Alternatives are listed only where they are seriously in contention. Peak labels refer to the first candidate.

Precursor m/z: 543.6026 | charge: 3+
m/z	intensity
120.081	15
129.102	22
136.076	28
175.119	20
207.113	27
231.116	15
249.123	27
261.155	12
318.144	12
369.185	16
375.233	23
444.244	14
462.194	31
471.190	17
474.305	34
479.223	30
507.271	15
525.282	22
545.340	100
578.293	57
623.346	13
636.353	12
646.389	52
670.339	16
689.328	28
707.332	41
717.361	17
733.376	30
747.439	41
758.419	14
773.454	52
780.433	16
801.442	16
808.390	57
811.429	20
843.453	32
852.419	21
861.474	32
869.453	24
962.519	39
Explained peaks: 136.076 Imm-Y; 175.119 y1; 207.113 a2; 318.144 internal-PGY; 375.233 y3; 474.305 y4; 545.340 y5; 646.389 y6; 689.328 y13-NH3++; 747.439 y7; 843.453 y8-H2O; 861.474 y8; 962.519 y9
Putative peptide: AYDPGYTNTTAVISR
Confidence: 99%
Close rivals: none
Bond coverage: 8 of 14
Source protein: Citrate synthase (PPAR00522_LOCUS16963, A0A7S0VEM7)
Position in protein: 73-87
Observed mass: 1627.786 Da
Order not fixed by the main ion series: A1-Y6, I13-S14

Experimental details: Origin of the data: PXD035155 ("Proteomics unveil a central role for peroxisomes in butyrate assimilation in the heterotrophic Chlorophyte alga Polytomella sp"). This one is from Polytomella sp. SAG 198.80. Sample conditions: strain: SAG 198.80; material: cells; medium: HBP medium with butyrate (1 gC/L); time: exponential growth phase. Protease: trypsin. Data were collected on Q Exactive HF.